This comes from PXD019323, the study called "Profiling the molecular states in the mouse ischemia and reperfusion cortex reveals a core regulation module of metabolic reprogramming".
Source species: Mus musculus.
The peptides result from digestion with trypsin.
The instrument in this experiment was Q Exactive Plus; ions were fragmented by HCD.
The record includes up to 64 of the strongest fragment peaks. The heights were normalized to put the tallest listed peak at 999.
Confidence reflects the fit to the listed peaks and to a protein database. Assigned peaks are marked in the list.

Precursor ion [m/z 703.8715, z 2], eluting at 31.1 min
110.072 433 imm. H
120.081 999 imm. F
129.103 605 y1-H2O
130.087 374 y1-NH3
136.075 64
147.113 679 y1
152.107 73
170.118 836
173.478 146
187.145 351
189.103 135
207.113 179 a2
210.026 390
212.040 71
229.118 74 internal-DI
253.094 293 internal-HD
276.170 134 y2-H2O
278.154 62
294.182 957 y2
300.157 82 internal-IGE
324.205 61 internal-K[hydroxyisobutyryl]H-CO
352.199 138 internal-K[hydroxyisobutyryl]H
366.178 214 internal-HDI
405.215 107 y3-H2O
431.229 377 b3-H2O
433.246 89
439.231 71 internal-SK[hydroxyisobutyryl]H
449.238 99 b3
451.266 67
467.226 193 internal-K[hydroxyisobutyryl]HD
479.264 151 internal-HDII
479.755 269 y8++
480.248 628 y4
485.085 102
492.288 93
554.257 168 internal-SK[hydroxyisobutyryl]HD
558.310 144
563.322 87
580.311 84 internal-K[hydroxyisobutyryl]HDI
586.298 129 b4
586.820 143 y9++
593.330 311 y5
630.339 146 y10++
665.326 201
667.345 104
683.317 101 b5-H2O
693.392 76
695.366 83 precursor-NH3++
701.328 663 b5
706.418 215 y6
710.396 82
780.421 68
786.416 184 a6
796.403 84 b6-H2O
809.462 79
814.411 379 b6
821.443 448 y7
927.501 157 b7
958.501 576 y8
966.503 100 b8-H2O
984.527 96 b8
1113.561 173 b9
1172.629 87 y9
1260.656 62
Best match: FSK[hydroxyisobutyryl]HDIIGEFK [90%]
Mods: hydroxyisobutyrylation on K3
Monoisotopic mass: 1405.7242 Da
Precursor error: +3.0 ppm
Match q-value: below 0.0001
Organism: Mus musculus
Observed mass: 1405.728 Da